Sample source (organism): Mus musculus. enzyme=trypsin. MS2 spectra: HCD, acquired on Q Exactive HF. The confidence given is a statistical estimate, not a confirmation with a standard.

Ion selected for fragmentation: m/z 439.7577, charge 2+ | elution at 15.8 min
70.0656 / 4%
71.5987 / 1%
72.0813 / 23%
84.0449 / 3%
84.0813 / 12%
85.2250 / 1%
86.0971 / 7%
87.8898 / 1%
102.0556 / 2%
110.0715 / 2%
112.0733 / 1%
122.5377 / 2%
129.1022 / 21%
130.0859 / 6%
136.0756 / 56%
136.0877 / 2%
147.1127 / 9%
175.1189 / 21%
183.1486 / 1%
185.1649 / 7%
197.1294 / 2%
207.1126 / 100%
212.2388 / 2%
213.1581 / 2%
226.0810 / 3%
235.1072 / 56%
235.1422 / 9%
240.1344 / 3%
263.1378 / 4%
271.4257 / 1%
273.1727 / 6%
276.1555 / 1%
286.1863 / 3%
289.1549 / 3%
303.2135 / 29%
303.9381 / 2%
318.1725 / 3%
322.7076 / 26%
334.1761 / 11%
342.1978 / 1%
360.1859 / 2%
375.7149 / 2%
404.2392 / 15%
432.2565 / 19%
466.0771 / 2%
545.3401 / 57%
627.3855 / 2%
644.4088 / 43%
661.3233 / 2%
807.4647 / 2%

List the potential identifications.
AYVLEKR, confident, 99%

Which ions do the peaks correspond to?
ion	m/z
a2	207.1126
y4	545.3401
Y immonium	136.0756
b2	235.1072
y5	644.4088
y2	303.2135
y5²⁺	322.7076
V immonium	72.0813
y1	175.1189
y3	432.2565
y6²⁺	404.2392
K-NH3 immonium	84.0813
b3	334.1761
int. YV-CO	235.1422
int. VL-CO	185.1649
L/I immonium	86.0971
y4²⁺	273.1727
int. YV	263.1378
E-H2O immonium	84.0449
y2-NH3	286.1863
int. VL	213.1581
E immonium	102.0556
y6	807.4647
y5-NH3	627.3855

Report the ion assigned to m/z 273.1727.
The ion observed at m/z 273.1727 is y4²⁺. It represents the last 4 residues (LEKR), charge 2+.

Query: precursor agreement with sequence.
The computed m/z is 439.7584; the error is therefore -1.5 ppm.